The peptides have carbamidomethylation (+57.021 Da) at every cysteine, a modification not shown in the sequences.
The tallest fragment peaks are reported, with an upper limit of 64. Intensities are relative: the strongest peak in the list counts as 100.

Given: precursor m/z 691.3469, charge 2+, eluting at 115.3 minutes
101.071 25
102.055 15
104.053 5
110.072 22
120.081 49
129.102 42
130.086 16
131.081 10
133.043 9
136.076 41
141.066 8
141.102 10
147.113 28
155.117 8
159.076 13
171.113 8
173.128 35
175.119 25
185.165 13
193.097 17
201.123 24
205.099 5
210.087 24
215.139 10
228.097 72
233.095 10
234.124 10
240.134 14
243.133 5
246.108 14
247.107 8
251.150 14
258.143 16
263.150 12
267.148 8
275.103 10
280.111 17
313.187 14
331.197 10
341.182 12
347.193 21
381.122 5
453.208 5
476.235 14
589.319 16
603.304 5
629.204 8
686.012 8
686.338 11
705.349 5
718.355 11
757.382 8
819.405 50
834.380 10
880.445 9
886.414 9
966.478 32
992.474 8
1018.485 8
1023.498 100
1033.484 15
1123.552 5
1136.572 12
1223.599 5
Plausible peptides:
#1 ASSLGFTEIEAEK [99%]
Mass error: +1.4 ppm; Source protein: Lipopolysaccharide-responsive and beige-like anchor protein (LRBA, P50851); Position in protein: 1420-1432; Protein's organism: Homo sapiens; Precursor neutral mass: 1380.679 Da
Peaks accounted for:
mz,ion
147.113,y1
347.193,y3
476.235,y4
589.319,y5
718.355,y6
819.405,y7
966.478,y8
1023.498,y9
1136.572,y10
159.076,b2
246.108,b3
129.102,y1-H2O
130.086,y1-NH3
258.143,y2-H2O
603.304,y11-H2O++
141.066,b2-H2O
228.097,b3-H2O
341.182,b4-H2O
131.081,a2
171.113,LG internal
173.128,SL-CO internal
201.123,SL internal
205.099,GF internal
215.139,EI-CO internal
243.133,EI internal
102.055,immonium E
120.081,immonium F

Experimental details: Material from Homo sapiens was analysed. The sample: material: peripheral blood mononuclear cell nuclear extract; treatment: none (nuclear proteome); extract: nuclear extract, FASP digest; method: label-free, SAX fractionation; fraction: SAX pH 6. Dissociation method: HCD.